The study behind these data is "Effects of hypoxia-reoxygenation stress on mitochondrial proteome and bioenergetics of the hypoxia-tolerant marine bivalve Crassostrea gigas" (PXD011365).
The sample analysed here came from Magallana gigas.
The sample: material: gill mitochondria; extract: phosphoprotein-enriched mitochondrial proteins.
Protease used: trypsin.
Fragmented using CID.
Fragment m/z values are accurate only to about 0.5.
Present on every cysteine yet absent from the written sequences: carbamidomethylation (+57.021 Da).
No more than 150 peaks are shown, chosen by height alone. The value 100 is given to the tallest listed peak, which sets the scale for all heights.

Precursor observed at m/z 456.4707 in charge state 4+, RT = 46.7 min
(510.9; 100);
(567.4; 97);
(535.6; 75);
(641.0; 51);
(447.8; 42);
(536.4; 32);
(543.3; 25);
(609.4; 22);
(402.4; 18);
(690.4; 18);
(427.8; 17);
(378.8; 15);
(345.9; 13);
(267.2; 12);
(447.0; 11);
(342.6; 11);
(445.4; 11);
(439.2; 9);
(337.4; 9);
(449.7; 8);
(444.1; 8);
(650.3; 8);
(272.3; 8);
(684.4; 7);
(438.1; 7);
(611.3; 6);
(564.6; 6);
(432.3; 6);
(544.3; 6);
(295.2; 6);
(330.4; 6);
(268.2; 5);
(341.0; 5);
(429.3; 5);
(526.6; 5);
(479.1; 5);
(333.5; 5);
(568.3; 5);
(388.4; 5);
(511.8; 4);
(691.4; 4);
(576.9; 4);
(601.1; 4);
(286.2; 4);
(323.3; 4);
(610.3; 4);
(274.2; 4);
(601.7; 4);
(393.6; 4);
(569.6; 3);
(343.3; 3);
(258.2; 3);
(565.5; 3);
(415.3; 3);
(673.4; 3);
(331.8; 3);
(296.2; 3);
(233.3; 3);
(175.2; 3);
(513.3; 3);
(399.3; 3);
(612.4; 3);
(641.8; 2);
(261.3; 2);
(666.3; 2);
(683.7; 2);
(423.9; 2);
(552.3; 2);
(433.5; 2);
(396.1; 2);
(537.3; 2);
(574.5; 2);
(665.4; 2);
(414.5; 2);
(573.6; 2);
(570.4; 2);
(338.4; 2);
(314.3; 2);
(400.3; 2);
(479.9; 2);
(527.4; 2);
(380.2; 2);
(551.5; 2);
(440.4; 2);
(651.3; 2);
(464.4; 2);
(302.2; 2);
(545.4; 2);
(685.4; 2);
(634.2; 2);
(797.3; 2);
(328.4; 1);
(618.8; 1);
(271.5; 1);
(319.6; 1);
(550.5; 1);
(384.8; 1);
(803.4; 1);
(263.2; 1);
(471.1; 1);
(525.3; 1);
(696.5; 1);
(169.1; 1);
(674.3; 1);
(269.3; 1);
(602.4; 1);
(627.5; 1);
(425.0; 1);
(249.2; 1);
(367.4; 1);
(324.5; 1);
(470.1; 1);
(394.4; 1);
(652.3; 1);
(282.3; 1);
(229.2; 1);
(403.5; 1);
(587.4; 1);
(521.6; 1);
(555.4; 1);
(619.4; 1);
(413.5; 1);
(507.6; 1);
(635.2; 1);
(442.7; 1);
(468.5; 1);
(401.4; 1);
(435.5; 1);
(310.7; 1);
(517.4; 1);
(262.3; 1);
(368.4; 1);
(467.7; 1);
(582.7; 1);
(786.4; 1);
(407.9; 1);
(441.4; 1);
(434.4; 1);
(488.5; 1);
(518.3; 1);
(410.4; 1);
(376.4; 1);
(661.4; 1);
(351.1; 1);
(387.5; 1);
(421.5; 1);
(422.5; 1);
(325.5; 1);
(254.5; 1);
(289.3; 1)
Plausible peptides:
* REEQFLMDDSKPAEK: 99%
Modifications: none | Formula: C77H123N21O28S | Theoretical neutral mass: 1821.8567 Da | Cleavages seen: 7 of 14 | Observed mass: 1821.854 Da | Residues whose order the peaks leave open: R1-E2, D8-K11, P12-K15
Identified fragments: b_2 (286.2), b_5++ (345.9), y_10+++ or y_7-H2O++ (378.8), b_6++ (402.4), b_3 (415.3), y_11+++ (427.8), y_4 (444.1), y_8++ (445.4), y_9++ (510.9), b_4 (543.3), b_4 M+1 (544.3), y_10++ (567.4), y_11++ (641.0), b_5 or b_11++ (690.4)